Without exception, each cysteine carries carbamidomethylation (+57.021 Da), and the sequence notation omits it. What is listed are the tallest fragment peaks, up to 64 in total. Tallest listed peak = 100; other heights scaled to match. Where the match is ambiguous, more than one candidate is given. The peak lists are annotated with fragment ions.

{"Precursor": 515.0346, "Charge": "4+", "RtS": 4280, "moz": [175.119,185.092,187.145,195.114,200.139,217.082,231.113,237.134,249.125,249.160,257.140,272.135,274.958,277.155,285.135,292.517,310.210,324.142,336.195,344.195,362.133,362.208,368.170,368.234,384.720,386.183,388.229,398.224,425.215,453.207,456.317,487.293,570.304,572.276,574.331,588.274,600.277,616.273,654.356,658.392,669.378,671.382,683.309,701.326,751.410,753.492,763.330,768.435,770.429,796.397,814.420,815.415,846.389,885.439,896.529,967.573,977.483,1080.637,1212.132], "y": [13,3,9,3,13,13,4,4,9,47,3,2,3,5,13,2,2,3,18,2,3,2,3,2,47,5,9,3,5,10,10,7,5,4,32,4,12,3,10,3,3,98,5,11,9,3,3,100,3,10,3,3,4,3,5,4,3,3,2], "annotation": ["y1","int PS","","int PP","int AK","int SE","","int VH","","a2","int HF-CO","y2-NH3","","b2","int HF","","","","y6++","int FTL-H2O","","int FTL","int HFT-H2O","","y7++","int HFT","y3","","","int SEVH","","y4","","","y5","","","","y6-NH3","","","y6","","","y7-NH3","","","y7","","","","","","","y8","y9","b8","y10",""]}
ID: LYSEVHFTLAKPPSVVNR
P(correct): 0.99
Runners-up: n/a
Share of listed intensity explained: 78%
Protein match: Synaptopodin (SYNPO, A0ABI7YHV3)
Location: 469-486
Organism: Felis catus
Neutral mass: 2056.109 Da

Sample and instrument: Sample from Felis catus. The sample: material: brain tissue; health: healthy. Proteins were digested with trypsin. Fragment spectra were generated by HCD and measured on Q Exactive HF.